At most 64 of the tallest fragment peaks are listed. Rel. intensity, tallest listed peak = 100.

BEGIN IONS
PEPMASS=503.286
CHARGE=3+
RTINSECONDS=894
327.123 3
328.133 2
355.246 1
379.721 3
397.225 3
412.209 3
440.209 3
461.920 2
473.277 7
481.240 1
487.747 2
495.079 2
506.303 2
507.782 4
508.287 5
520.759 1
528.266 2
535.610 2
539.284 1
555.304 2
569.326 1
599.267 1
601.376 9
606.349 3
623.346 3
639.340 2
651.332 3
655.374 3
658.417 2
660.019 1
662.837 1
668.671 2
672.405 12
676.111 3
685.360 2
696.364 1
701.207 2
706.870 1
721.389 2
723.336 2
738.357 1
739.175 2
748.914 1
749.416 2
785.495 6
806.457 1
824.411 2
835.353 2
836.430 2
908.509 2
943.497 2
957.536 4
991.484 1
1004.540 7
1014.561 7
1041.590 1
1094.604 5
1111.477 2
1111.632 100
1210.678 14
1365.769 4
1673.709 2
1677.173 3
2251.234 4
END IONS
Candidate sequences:
1. PTVVPGGDLAKVQRA	99%
Modified residues: none
Formula: C66H114N20O20
Theoretical neutral mass: 1506.8518 Da
Intensity explained: 27%
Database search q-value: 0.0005
Observed mass: 1506.836 Da
Residues the ladder does not order: P1-T2, V4-P5, G7-D8, V12-A15
Assigned peaks: 473.277 y4, 601.376 y5, 672.405 y6, 785.495 y7, 957.536 y9, 1014.561 y10, 507.782 y10^2, 1210.678 y12, 655.374 y13^2, 836.430 b9, 623.346 b13-NH3^2, 327.123 internal PGGD, 440.209 internal PGGDL

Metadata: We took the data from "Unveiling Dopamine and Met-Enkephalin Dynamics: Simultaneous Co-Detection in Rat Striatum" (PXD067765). The sample was obtained from Rattus norvegicus. The sample: material: striatal slice releasate; extract: C18 microbead capture. Prep note: protease digestion skipped. The instrument was timsTOF Pro 2.